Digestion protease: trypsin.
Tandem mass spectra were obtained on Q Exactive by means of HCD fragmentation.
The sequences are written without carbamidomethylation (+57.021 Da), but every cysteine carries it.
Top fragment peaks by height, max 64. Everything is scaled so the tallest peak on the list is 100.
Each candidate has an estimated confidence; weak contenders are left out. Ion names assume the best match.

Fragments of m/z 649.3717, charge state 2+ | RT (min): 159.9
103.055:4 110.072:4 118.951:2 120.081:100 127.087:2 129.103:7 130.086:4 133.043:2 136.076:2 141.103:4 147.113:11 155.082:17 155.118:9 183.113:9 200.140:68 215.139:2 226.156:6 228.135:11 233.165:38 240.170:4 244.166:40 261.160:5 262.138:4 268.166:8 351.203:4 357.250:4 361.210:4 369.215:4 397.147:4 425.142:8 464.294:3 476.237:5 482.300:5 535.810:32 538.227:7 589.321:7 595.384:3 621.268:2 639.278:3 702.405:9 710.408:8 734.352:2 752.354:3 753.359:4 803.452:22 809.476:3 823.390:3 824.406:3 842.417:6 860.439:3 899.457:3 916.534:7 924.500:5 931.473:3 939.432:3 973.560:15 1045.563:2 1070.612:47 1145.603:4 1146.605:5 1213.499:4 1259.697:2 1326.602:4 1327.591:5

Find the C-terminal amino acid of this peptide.
K (lysine).

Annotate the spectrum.
129.103 = y1-H2O+ | 130.086 = y1-NH3+ | 147.113 = y1+ | 200.140 = a2+ | 228.135 = b2+ | 262.138 = y2+ | 268.166 = int. IPG | 361.210 = y3+ | 369.215 = int. PGIT | 476.237 = y4+ | 482.300 = int. PGITL | 535.810 = y10++ | 589.321 = y5+ | 595.384 = int. PGITLL | 702.405 = y6+ | 803.452 = y7+ | 916.534 = y8+ | 973.560 = y9+ | 1070.612 = y10+

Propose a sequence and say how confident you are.
- NIPGITLLDVN[Deamidated]K [95%]

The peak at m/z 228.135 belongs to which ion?
The signal at m/z 228.135 is annotated b2+: the first 2 residues (NI), charge 1+.